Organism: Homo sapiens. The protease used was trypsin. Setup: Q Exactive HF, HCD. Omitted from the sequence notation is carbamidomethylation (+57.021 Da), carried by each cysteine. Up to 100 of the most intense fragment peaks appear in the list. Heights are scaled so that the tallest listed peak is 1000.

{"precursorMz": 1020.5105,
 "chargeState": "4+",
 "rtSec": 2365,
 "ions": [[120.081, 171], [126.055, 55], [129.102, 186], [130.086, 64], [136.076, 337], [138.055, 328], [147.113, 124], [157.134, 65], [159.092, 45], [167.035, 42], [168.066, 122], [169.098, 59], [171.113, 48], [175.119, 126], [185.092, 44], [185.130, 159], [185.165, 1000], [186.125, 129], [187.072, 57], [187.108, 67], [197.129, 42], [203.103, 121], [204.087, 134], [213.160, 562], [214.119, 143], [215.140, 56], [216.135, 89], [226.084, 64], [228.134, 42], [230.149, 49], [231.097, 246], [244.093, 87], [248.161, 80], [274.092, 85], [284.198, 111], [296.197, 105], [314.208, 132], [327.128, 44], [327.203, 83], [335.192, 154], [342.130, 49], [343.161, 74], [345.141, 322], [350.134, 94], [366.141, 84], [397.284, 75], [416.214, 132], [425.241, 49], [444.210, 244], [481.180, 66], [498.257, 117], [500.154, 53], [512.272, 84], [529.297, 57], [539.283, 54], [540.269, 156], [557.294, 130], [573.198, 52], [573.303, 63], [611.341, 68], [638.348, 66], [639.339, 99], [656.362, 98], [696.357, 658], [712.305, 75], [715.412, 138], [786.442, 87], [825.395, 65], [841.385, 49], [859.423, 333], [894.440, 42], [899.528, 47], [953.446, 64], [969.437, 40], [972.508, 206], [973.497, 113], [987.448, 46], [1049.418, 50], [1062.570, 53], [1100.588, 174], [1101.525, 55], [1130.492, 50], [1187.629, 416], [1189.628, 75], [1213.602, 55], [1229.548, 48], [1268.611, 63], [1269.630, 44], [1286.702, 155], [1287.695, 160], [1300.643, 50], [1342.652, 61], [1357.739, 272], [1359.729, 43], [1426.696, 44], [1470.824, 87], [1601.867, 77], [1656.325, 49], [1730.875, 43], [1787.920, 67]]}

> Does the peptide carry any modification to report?
Modifications to report: none.

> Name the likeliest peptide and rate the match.
- VITENVIVDCSHIQFLEMYGEMLAVSKLYPTYSTK (99%)

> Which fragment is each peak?
- imm(F), 120.081
- y1-H2O, 129.102
- y1-NH3, 130.086
- imm(Y), 136.076
- y1, 147.113
- internal LA-CO, 157.134
- y3-H2O 2+, 159.092
- internal VS-H2O, 169.098
- internal AV, 171.113
- internal LA, 185.130
- a2, 185.165
- internal NV-CO, 186.125
- internal GE, 187.072
- internal VS, 187.108
- internal IT-H2O, 197.129
- internal TE-CO, 203.103
- b2, 213.160
- internal NV, 214.119
- internal IT, 215.140
- internal SK, 216.135
- internal EN-H2O, 226.084
- y2-H2O, 230.149
- internal TE, 231.097
- internal EN, 244.093
- y2, 248.161
- internal LAV, 284.198
- b3-H2O, 296.197
- b3, 314.208
- internal TEN-H2O, 327.128
- internal NVI, 327.203
- y3, 335.192
- internal ENV, 343.161
- internal TEN, 345.141
- internal YGE, 350.134
- b4-H2O, 425.241
- internal TENV, 444.210
- internal EMYG, 481.180
- y4, 498.257
- internal DCSH, 500.154
- a5, 529.297
- b5-H2O, 539.283
- b5-NH3, 540.269
- b5, 557.294
- b6-H2O, 638.348
- b6-NH3, 639.339
- b6, 656.362
- y6, 696.357
- y7, 859.423
- y8, 972.508
- y10, 1187.629
- y11, 1286.702
- y11 isotope, 1287.695
- y12, 1357.739
- y13, 1470.824
- y14, 1601.867
- y16, 1787.920

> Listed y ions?
y1, y2, y3, y4, y6, y7, y8, y10, y11, y12, y13, y14 and y16.